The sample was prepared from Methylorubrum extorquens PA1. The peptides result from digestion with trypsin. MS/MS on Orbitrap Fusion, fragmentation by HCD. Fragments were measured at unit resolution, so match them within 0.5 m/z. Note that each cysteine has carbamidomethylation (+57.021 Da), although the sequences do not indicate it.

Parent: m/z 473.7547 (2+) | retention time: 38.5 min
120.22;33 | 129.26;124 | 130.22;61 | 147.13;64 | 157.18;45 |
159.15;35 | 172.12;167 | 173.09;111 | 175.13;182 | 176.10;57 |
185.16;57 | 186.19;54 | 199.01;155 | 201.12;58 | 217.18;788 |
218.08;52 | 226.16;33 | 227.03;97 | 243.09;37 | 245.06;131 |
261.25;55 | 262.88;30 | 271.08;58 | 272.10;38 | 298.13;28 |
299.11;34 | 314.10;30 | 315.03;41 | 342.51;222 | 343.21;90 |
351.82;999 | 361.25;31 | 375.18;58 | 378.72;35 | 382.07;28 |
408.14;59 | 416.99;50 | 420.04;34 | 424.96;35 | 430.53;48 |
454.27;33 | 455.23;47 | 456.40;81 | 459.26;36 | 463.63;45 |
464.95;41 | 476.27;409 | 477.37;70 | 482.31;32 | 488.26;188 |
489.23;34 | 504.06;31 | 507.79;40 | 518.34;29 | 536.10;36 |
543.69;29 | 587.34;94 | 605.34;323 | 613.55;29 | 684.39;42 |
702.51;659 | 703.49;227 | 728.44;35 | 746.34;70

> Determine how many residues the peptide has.
8 amino acid residues.

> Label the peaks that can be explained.
175.13 [y1] | 375.18 [y3] | 476.27 [y4] | 605.34 [y5] | 702.51 [y6] | 351.82 [y6^2+] | 245.06 [b2] | 459.26 [y4-NH3] | 587.34 [y5-H2O] | 684.39 [y6-H2O] | 227.03 [b2-H2O] | 217.18 [a2] | 477.37 [y4 M+1] | 703.49 [y6 M+1]

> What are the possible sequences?
MLPETSLR
P(correct): 0.99